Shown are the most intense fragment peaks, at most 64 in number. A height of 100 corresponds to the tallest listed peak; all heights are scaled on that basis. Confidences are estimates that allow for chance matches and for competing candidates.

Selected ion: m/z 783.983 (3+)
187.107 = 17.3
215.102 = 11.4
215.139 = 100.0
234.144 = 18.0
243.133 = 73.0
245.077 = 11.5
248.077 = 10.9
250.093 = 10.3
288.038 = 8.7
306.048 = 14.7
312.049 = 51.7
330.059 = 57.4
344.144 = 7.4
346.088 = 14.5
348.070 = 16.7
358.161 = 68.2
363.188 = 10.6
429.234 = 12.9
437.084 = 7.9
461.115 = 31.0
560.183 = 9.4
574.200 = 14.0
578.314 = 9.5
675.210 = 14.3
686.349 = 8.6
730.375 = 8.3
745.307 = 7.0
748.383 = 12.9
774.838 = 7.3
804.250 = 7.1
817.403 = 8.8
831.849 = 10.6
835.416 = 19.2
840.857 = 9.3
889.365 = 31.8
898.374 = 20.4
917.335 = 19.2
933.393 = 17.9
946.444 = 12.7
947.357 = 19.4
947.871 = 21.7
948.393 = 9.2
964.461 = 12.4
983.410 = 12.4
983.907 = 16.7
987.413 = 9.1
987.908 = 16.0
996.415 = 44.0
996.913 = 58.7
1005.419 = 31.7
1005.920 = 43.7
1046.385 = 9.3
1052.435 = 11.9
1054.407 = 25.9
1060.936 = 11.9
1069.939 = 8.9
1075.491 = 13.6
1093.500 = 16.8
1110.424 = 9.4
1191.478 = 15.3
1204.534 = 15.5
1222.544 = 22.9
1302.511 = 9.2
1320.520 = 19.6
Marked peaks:
234.144: y2
363.188: y3
578.314: y5
745.307: y6
933.393: y8
1191.478: y10
1320.520: y11
947.357: y16++
1054.407: y18++
243.133: b2
358.161: b3
917.335: b8
748.383: y7-H3PO4
835.416: y8-H3PO4
964.461: y9-H3PO4
1093.500: y10-H3PO4
1222.544: y11-H3PO4
1302.511: y11-H2O
840.857: y15-H3PO4++
898.374: y16-H3PO4++
1005.419: y18-H3PO4++
1069.939: y19-H3PO4++
1110.424: y19-NH3++
215.139: a2
187.107: internal DV-CO
215.102: internal DV
245.077: internal ED
344.144: internal EDV
346.088: internal DDD
461.115: internal DDDD
947.871: y16++ isotope
1005.920: y18-H3PO4++ isotope
Plausible peptides: {"LEDVDDDDIEEESTS(ph)SKESK": "likely, 80%", "LEDVDDDDIEEESTSS(ph)KESK": "long shot, 10%"}
Too few site-determining ions to place the modification firmly.

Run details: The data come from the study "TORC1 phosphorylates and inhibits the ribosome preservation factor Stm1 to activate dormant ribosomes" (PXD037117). Organisms in this study: Saccharomyces cerevisiae and Homo sapiens. Sample details: extract: phosphopeptides (Fe(III)-IMAC enrichment). MS/MS acquired on Orbitrap Fusion Lumos.